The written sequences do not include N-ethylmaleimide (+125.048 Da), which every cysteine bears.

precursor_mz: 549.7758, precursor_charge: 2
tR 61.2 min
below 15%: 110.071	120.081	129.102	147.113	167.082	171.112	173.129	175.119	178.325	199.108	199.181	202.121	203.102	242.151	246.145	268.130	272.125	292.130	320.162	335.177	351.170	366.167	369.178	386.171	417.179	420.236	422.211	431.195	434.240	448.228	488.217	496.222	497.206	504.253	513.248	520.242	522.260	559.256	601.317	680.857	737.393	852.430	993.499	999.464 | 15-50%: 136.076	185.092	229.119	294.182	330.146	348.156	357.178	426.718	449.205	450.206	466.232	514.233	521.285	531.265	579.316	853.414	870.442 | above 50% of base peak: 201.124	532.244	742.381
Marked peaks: 147.113 y1 +K, 294.182 y2 +F, 466.232 y4 +GD, 579.316 y5 +I, 742.381 y6 +Y, 870.442 y7 +Q, 229.119 b2 +DL, 357.178 b3 +Q, 520.242 b4 +Y, 129.102 y1-H2O, 449.205 y4-NH3, 852.430 y7-H2O, 853.414 y7-NH3, 426.718 y7-H2O²⁺, 201.124 a2, 171.112 IG internal, 242.151 LQ internal, 292.130 QY internal, 120.081 immonium F, 136.076 immonium Y
Best candidate: DLQYIGDFK, near certain, 99%
Mods: none
Calculated mass: 1097.5393 Da
Precursor error: -2.1 ppm
Matched intensity: 50%
Cleavages seen: 6 of 8
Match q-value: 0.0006
Residues whose order the peaks leave open: D1-L2, G6-D7

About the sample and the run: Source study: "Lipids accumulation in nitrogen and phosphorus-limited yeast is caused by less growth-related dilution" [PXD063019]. Organisms in this study: Yarrowia lipolytica and Rhodotorula toruloides. Experimental condition: strain: IFO0880; material: cells; method: label-free data-dependent acquisition, Orbitrap Fusion Lumos. Cleavage enzyme: trypsin. Fragmentation = HCD.